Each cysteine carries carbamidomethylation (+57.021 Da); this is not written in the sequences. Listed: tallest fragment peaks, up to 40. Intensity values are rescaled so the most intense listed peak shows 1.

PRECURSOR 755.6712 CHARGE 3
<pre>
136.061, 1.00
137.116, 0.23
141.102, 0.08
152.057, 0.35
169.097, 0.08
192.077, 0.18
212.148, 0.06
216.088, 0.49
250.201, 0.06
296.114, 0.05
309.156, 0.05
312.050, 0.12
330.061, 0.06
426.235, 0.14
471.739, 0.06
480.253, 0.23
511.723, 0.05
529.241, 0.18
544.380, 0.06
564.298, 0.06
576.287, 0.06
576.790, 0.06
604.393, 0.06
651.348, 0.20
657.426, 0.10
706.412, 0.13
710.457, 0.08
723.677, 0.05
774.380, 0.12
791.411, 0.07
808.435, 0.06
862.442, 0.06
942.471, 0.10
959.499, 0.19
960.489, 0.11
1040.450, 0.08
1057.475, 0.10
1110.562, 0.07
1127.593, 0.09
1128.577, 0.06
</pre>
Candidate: no reliable match

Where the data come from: The sample under study is from Homo sapiens. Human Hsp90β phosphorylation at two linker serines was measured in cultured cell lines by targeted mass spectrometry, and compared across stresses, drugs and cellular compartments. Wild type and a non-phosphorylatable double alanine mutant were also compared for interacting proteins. Which instrument? Orbitrap Fusion.